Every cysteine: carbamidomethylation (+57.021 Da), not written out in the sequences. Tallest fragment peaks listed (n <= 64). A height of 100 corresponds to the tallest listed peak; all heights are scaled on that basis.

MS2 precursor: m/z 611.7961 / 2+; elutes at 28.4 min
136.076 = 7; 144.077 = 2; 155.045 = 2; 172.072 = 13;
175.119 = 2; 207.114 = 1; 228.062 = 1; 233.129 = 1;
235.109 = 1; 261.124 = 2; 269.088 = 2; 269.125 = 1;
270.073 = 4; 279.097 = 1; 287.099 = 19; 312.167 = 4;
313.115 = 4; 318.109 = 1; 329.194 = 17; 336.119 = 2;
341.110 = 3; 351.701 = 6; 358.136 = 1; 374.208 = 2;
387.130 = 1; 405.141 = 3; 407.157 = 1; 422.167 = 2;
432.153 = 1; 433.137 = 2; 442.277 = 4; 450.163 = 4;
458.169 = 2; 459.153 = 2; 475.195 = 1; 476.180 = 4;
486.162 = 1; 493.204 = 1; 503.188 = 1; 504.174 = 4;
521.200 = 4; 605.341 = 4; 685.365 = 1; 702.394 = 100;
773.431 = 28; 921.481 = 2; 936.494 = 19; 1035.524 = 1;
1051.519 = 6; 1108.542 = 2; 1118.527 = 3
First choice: NGDYAPYLPGR, high
Formula: C55H79N15O17
Calculated mass: 1221.5778 Da
Precursor mass error: -0.2 ppm
Backbone bonds with an ion: 9 of 10
Protein: Bacterial extracellular solute-binding protein (FEAC_15970, A0A0D8FTR0)
Residues: 177-187
Measured neutral mass: 1221.578 Da
Order not fixed by the main ion series: P9-G10
What each peak is:
136.076 = 7 = immonium Y; 144.077 = 2 = a2; 155.045 = 2 = b2-NH3; 172.072 = 13 = b2;
175.119 = 2 = y1; 207.114 = 1 = YA-CO internal; 228.062 = 1 = ?; 233.129 = 1 = PY-CO internal;
235.109 = 1 = YA internal; 261.124 = 2 = PY internal; 269.088 = 2 = b3-H2O; 269.125 = 1 = ?;
270.073 = 4 = b3-NH3; 279.097 = 1 = DY internal; 287.099 = 19 = b3; 312.167 = 4 = y3-NH3;
313.115 = 4 = ?; 318.109 = 1 = ?; 329.194 = 17 = y3; 336.119 = 2 = GDY internal;
341.110 = 3 = ?; 351.701 = 6 = y6^2; 358.136 = 1 = ?; 374.208 = 2 = PYL internal;
387.130 = 1 = ?; 405.141 = 3 = ?; 407.157 = 1 = GDYA internal; 422.167 = 2 = a4;
432.153 = 1 = b4-H2O; 433.137 = 2 = b4-NH3; 442.277 = 4 = y4; 450.163 = 4 = b4;
458.169 = 2 = ?; 459.153 = 2 = ?; 475.195 = 1 = ?; 476.180 = 4 = ?;
486.162 = 1 = ?; 493.204 = 1 = a5; 503.188 = 1 = b5-H2O; 504.174 = 4 = b5-NH3;
521.200 = 4 = b5; 605.341 = 4 = y5; 685.365 = 1 = y6-NH3; 702.394 = 100 = y6;
773.431 = 28 = y7; 921.481 = 2 = ?; 936.494 = 19 = y8; 1035.524 = 1 = ?;
1051.519 = 6 = y9; 1108.542 = 2 = y10; 1118.527 = 3 = ?

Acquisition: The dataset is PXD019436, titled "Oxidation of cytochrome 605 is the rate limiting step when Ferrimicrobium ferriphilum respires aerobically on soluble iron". The origin of the sample is Ferrimicrobium acidiphilum DSM 19497. Conditions of this sample: strain: DSM 19497; material: cells. The protease here was trypsin. Instrument and fragmentation method: Orbitrap Fusion, HCD.